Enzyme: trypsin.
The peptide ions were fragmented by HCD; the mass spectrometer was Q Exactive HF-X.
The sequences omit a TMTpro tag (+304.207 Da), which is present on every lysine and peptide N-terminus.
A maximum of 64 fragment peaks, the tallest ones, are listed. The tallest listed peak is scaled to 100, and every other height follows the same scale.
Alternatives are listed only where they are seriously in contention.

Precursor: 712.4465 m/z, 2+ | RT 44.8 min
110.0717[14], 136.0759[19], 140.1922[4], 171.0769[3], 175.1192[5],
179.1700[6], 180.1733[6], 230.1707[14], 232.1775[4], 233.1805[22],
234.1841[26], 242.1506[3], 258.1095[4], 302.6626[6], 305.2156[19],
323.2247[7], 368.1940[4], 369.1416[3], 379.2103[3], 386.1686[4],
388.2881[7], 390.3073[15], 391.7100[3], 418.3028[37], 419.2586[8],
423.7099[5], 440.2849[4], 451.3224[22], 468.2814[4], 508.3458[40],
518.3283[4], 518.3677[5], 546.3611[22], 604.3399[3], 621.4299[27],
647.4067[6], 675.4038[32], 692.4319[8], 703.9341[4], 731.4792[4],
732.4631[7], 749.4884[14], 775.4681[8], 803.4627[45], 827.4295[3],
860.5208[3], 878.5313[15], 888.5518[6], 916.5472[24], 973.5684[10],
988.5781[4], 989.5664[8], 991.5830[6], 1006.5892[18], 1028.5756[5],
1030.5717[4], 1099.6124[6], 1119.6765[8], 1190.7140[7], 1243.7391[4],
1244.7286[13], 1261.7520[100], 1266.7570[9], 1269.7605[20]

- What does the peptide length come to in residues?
  7 residues.

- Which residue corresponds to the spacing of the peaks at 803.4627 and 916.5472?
  With a residue mass of 113.0841, leucine or isoleucine (L/I) matches the gap of 113.0845.

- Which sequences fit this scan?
  LQEQLGK
Match probability: 0.99

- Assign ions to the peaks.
  242.1506 [int. QL], 258.1095 [int. QE], 305.2156 [tag ion], 386.1686 [int. QEQ], 390.3073 [a1], 418.3028 [b1], 451.3224 [y1], 508.3458 [y2], 518.3677 [a2], 546.3611 [b2], 621.4299 [y3], 647.4067 [a3], 675.4038 [b3], 703.9341 [precursor-NH3(2+)], 731.4792 [y4-H2O], 732.4631 [y4-NH3], 749.4884 [y4], 775.4681 [a4], 803.4627 [b4], 860.5208 [y5-H2O], 878.5313 [y5], 888.5518 [a5], 916.5472 [b5], 973.5684 [b6], 988.5781 [y6-H2O], 989.5664 [y6-NH3], 1006.5892 [y6]

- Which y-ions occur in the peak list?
  y1, y2, y3, y4, y5 and y6.

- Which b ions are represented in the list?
  b1, b2, b3, b4, b5 and b6.

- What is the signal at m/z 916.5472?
  The peak at m/z 916.5472 belongs to b5, i.e. the first 5 residues (LQEQL), charge 1+.